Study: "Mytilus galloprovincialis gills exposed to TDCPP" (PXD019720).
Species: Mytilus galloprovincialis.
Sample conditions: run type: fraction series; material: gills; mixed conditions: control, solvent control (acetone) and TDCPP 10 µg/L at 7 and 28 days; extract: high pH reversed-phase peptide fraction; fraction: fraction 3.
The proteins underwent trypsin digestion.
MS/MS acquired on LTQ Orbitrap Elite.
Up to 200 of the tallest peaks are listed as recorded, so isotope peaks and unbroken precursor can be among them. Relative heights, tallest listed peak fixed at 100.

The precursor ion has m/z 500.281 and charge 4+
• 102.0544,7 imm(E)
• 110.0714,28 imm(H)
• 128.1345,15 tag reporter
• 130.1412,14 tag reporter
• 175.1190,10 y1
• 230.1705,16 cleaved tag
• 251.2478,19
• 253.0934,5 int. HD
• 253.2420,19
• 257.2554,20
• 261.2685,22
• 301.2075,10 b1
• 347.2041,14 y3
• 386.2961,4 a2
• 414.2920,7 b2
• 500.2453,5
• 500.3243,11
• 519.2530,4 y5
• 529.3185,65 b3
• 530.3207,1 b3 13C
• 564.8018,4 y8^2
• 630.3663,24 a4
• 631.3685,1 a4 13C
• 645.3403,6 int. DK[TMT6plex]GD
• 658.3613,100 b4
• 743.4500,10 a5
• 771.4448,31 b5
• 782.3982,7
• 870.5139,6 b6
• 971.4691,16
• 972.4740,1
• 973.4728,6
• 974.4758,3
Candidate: [TMT6plex]-AIDEIVHDK[TMT6plex]GDATR (prob. 99%)
Mods: a TMT 6/10/11-plex tag on the N-terminus and a TMT 6/10/11-plex tag on K9; Chemical formula: C80[13C]8H146N22[15N]2O28; Matched intensity: 75%; Species: Mytilus galloprovincialis; Observed mass: 1997.095 Da; Residues the ladder does not order: H7-K9, G10-D11, A12-T13